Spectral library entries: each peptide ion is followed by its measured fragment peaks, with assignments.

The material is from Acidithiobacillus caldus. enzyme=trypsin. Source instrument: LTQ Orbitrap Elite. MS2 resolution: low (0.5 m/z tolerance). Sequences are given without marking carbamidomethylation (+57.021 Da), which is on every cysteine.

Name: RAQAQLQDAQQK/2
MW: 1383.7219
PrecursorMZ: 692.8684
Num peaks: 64
200.02 2
239.03 3
240.06 3
257.06 5 y2-H2O
258.06 8 y2-NH3
275.07 4 y2
276.04 2
277.08 2
290.88 2
328.11 3 a3
331.07 2
356.18 5 b3
369.07 2
385.19 6 y3-H2O
386.12 6 y3-NH3
403.18 3 y3
427.17 6 b4
456.23 5
457.18 4
474.24 61 y4
475.21 10 y4 M+1
491.68 3
492.95 4
537.22 7 b5-H2O
548.21 3
555.26 22 b5
555.75 3
556.24 7
565.21 9
579.25 22 y10^2+
589.26 12 y5
619.76 6
628.38 36
629.35 14
650.36 55 b6-H2O
668.36 19 b6
676.32 53
684.33 48 precursor-H2O^2+
684.82 25 precursor-NH3^2+
779.41 3 b7-NH3
796.43 28 b7
797.41 13 b7 M+1
798.40 2
814.40 2
830.41 4 y7
831.43 3
894.31 2
894.55 2 b8-NH3
911.45 100 b8
912.45 48 b8 M+1
912.88 2
913.41 4
982.49 25 b9
983.52 11 b9 M+1
1029.50 3 y9
1110.50 36 b10
1111.53 13 b10 M+1
1112.58 2
1221.53 2 b11-NH3
1238.62 14 b11
1239.59 11 b11 M+1
1240.70 2
1256.56 2
1257.77 3
Assignment confidence: high, 99%

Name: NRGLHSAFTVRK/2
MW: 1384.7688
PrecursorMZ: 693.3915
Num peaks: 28
254.07 1 b2-NH3
271.07 1 b2
483.65 1
484.17 1
533.24 2
578.27 1 b5
611.81 3
612.28 4
620.31 11
620.81 16 b11^2+
621.28 7
629.33 100
629.79 64
630.26 9
675.83 5
676.32 7
684.35 9 precursor-H2O^2+
684.83 28
685.32 17 precursor-NH3^2+
685.73 2
721.43 1
808.41 2
883.45 1 b8
987.45 2
988.56 1
1083.55 2 b10
1115.57 4 y10
1116.52 1 y10 M+1
Assignment confidence: high, 99%

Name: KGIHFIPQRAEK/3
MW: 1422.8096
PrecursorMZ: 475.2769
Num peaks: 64
147.01 3 y1
169.13 1
171.05 1
175.10 3
200.02 1
203.04 1
217.01 6
219.05 1
226.05 2
227.13 1
230.99 1
233.06 2
244.10 2
245.08 4
249.07 4
278.12 4
288.13 29
289.21 8
292.13 11 b5^2+
326.16 19
334.67 32
335.15 17
348.68 36 b6^2+
349.18 16
364.67 62 y6^2+
365.15 19
380.16 20
418.87 13
419.18 15 b4-NH3
432.56 13
436.28 17 b4
465.65 30
466.21 17
466.72 37
469.58 53 precursor-H2O^3+
469.90 19
515.23 13
530.24 11
533.04 33
533.29 48
563.29 10 y9^2+
563.81 10
566.31 10
583.29 22 b5
584.34 8 b5 M+1
600.30 14
639.37 35 b11^2+
639.84 22
640.32 13
648.35 71 y11^2+
648.85 61
649.38 17
696.42 24 b6
697.40 9 b6 M+1
710.42 7 y6-H2O
728.42 100 y6
729.39 26 y6 M+1
730.46 4
732.38 5
752.29 2
765.46 2
841.50 2 y7
842.47 2
988.55 1 y8
Assignment confidence: high, 99%

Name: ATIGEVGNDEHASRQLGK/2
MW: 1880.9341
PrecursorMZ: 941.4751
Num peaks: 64
428.21 4 y4-NH3
472.25 4 b5
553.32 15 b6-H2O
554.26 5
560.31 5
571.35 6 b6
601.40 8 y5
628.35 4 b7
631.47 5
656.33 6 y12^2+
671.43 7 y6-NH3
688.45 29 y6
689.43 10 y6 M+1
697.38 13
705.88 24 y13^2+
706.41 17
759.50 35 y7
768.45 8
769.89 8
783.38 30 b15^2+
783.91 24
798.91 30 y15^2+
799.41 20
839.94 44 b16^2+
840.43 43
855.44 29 y16^2+
868.47 52 b17^2+
868.98 32
877.44 70
896.54 41 y8
923.52 29
923.99 48
931.54 94
932.10 42
932.48 100 precursor-H2O^2+
932.98 67
1007.55 8 y9-H2O
1025.58 67 y9
1026.57 31 y9 M+1
1105.53 5 b11-H2O
1108.48 6
1122.62 4 y10-H2O
1123.55 19 b11
1124.46 10 b11 M+1
1140.60 21 y10
1141.54 7 y10 M+1
1176.54 9 b12-H2O
1183.48 7
1194.52 17 b12
1195.58 11 b12 M+1
1254.62 8 y11
1255.70 7 y11 M+1
1281.55 10 b13
1282.59 6 b13 M+1
1294.72 13 y12-NH3
1295.56 7 y12-NH3 M+1
1311.65 58 y12
1312.66 22 y12 M+1
1313.64 5
1410.71 14 y13
1411.68 6 y13 M+1
1437.65 9 b14
1596.73 4 y15
1597.77 6
Assignment confidence: high, 99%